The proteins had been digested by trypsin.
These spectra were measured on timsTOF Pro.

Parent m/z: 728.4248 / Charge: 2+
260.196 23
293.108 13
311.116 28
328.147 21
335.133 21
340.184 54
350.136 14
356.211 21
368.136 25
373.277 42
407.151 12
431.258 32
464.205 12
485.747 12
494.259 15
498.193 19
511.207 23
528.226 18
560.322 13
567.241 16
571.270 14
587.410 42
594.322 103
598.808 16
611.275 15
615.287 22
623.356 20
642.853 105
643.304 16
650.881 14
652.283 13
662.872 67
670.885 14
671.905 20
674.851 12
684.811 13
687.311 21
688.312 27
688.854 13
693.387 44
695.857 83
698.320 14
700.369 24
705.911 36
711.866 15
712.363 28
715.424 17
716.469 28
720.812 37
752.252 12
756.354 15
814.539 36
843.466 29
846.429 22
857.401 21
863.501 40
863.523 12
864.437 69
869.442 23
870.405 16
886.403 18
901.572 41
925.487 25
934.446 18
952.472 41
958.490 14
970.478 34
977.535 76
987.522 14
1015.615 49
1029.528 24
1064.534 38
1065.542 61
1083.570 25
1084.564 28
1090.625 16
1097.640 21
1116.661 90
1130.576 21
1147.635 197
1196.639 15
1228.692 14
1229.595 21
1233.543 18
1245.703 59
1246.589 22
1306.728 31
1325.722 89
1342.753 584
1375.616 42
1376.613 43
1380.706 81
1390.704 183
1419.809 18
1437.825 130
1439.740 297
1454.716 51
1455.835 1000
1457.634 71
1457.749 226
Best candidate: LPETNSVQTLILK - confident
PTMs: none
Calculated monoisotopic mass: 1454.8344 Da
Error: +0.4 ppm
Explained intensity: 45%
Precursor neutral mass: 1454.835 Da
Peak identities: 1455.835 = parent | 1342.753 = y(12) | 1116.661 = y(10) | 1325.722 = y(12)-NH3 | 662.872 = y(12)-H2O²⁺ | 1065.542 = b(10)-H2O | 1245.703 = y(11) | 340.184 = b(3) | 1015.615 = y(9) | 373.277 = y(3) | 587.410 = y(5) | 952.472 = b(9)-H2O | 901.572 = y(8) | 814.539 = y(7) | 970.478 = b(9) | 1084.564 = b(10) iso1 | 1083.570 = b(10) | 260.196 = y(2) | 869.442 = b(8) | 328.147 = int PET | 623.356 = y(11)²⁺ | 1196.639 = b(11) | 1228.692 = y(11)-NH3